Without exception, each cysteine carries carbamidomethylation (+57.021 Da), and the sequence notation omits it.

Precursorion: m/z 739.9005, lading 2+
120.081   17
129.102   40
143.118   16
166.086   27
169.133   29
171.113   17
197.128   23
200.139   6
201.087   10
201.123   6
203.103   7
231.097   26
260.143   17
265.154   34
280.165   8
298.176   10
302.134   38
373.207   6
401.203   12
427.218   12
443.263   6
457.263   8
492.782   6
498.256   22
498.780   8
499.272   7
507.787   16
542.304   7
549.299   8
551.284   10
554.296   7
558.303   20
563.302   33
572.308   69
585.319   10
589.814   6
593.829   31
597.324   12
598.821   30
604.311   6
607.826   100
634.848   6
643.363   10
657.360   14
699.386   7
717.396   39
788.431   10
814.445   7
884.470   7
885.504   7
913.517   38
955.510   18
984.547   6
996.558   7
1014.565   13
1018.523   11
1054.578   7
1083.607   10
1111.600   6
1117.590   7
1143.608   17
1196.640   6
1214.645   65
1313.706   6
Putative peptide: MKTKDLPVTEAVF (confidence 0.98)
Mods: none
Elemental formula: C67H111N15O20S
Calculated mass: 1477.7851 Da
Bonds covered: 9 of 12
From protein: Leucine-rich PPR motif-containing protein, mitochondrial (LRPPRC, P42704)
Protein's organism: Homo sapiens
Peaks accounted for: {"b11^2": 607.826, "b10^2": 572.308, "b11": 1214.645, "b6": 717.396, "b8": 913.517, "internal TEA": 302.134, "y2": 265.154, "b10-18^2": 563.302, "b11-18^2": 598.821, "internal PV-28": 169.133, "y1": 166.086, "internal TE": 231.097, "internal PV": 197.128, "internal PVTEA": 498.256, "internal AV": 171.113, "b10": 1143.608, "b2": 260.143, "imm. F": 120.081, "b9^2": 507.787, "internal AV-28": 143.118, "b12^2": 657.360, "b9": 1014.565, "internal PVTEAV": 597.324, "internal PVTE": 427.218, "internal VTEA": 401.203, "internal PVT": 298.176, "internal EA": 201.087, "b9-18^2": 498.780, "internal PVT-18": 280.165, "b8^2": 457.263, "b7": 814.445, "b6-18": 699.386, "b9-18": 996.558, "internal TE-28": 203.103, "b9-17^2": 499.272, "b11-18": 1196.640, "b12": 1313.706, "internal VT": 201.123, "b5": 604.311}

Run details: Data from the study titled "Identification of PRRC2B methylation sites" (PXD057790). The sample analysed here came from Homo sapiens. Sample conditions: strain: HEK 293T; extract: chymotrypsin digest. Proteins were cut into peptides with chymotrypsin. Instrument: Q Exactive, HCD.